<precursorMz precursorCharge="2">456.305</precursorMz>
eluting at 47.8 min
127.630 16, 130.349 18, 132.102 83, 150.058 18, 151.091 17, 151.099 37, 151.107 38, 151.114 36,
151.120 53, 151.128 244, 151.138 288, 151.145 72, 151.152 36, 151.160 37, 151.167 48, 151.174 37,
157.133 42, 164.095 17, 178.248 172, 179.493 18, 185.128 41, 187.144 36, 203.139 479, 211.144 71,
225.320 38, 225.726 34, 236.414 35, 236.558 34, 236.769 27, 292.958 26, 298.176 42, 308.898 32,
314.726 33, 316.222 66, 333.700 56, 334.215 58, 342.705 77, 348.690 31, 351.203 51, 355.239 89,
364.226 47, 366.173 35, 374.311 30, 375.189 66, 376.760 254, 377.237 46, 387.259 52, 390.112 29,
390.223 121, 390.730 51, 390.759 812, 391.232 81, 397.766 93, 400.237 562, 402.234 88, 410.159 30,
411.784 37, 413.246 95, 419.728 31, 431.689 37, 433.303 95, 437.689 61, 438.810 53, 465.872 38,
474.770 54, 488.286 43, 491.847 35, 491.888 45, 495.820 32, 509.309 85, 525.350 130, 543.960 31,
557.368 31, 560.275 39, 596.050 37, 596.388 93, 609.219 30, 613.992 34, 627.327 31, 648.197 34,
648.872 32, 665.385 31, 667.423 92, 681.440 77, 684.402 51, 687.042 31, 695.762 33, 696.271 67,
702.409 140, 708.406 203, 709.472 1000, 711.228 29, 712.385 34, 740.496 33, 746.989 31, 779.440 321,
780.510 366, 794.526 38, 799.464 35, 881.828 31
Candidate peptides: {"VLGRVALAL": "40%", "VVRAVAIAL": "25%", "ARLALALAL": "10%"}
Different peptides fit this precursor.
Neutral mass: 910.595 Da
Marked peaks (top candidate): 132.102 y1, 185.128 y2-H2O, 203.139 y2, 316.222 y3, 355.239 b7++, 387.259 y4, 390.759 b8++, 525.350 b5, 596.388 b6, 709.472 b7, 780.510 b8
Probable second peptide in the scan: VPLAQAQAL, charge 2, m/z 455.77; its peaks: 402.234 y4, 509.309 b5, 708.406 b7, 779.440 b8

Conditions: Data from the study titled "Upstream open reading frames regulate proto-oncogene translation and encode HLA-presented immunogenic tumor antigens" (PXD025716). The sample analysed here came from Homo sapiens. Sample conditions: material: CD34-enriched hematopoietic progenitor cells from mobilized blood; clinical group: benign (no hematological malignancy); extract: HLA class I peptides (W6/32 immunoaffinity); method: nano-LC-MS/MS, Orbitrap Fusion Lumos, CID, positive. A protease was not used on the sample before the peptides were measured. Fragmentation was carried out by CID.